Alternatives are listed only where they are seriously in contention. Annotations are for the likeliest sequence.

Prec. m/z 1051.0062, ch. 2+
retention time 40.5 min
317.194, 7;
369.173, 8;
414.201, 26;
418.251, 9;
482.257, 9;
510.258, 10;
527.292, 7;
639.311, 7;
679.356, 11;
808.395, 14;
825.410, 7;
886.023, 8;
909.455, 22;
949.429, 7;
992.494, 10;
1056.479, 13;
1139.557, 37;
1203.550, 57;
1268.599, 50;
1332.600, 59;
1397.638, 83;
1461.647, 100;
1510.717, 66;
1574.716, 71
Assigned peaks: y3 +AAR (317.194); y4 +T (418.251); y6 +NF (679.356); y7 +E (808.395); y8 +T (909.455); y9 +M(ox) (1056.479); y10 +F (1203.550); y11 +E (1332.600); y12 +E (1461.647); y13 +L (1574.716); b4 (414.201); b5 +L (527.292); y10-CH4SO (1139.557); y11-CH4SO (1268.599); y12-CH4SO (1397.638); y13-CH4SO (1510.717); b5-NH3 (510.258)
Peptide: LNGELLEEFM(ox)TENFTAAR [secure]
PTMs: oxidation on M10
Precursor error: +6.9 ppm
Neutral mass: 2099.998 Da
Order not fixed by the main ion series: L1-E4, N13-F14, A16-R18

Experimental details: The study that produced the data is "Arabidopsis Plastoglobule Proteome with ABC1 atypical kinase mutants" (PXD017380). The specimen is from Arabidopsis thaliana. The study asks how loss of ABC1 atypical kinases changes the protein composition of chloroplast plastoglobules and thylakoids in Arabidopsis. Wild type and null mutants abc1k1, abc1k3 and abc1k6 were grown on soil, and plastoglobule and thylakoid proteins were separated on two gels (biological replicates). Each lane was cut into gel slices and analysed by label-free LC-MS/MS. Sample details: strain: Col-0; time: 2.5 weeks growth; medium: soil, 16 hour photoperiod. Digested with trypsin. The instrument in this experiment was Q Exactive.